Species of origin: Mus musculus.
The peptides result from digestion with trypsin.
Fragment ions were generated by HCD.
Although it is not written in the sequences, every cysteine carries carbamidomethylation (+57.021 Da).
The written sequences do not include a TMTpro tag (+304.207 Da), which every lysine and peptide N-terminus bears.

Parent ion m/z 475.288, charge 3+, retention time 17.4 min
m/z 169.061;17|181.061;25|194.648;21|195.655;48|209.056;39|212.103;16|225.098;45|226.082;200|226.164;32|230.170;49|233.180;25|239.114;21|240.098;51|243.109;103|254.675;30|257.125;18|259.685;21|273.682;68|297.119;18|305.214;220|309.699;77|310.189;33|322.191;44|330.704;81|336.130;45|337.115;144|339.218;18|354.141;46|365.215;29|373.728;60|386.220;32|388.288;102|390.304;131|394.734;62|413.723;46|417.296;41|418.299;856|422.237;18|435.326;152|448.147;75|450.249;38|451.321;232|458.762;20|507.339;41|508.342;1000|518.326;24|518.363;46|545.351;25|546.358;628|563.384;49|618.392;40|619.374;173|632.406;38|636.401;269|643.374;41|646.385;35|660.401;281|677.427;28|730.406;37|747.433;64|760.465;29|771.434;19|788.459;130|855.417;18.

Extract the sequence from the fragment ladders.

Taking the precursor at m/z 475.288 with its charge of 3+, we get a neutral mass of 1422.842 Da.

y series, read from the C-terminus, beginning at water plus a proton (19.018):
y1 451.321: +432.303 = K(+304.21)
y2 508.342: +57.021 = G
y3 636.401: +128.059 = Q
MH+ exceeds the last y ion by 787.45, corresponding to an unresolved gap

b series, read from the N-terminus, beginning at a proton (1.007):
b1 418.299: +417.292 = L/I with the terminal +304.21
b2 546.358: +128.059 = Q
b3 660.401: +114.043 = N
b4 788.459: +128.058 = Q
Between the last b ion and the whole peptide (MH+ - H2O): 617.38 = an unresolved gap

For the matched peptide, LQNQQGK, the calculated mass is 1422.844 Da. The mass differences alone cannot distinguish L from I.

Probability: 99%
Peak annotations:
226.164,y1++
243.109,int. QN
254.675,y2++
257.125,int. QQ
305.214,intact tag
310.189,y3-NH3++
390.304,a1
418.299,b1
451.321,y1
508.342,y2
518.363,a2
546.358,b2
618.392,y3-H2O
619.374,y3-NH3
632.406,a3
636.401,y3
643.374,b3-NH3
660.401,b3
747.433,y4-NH3
760.465,a4
771.434,b4-NH3
788.459,b4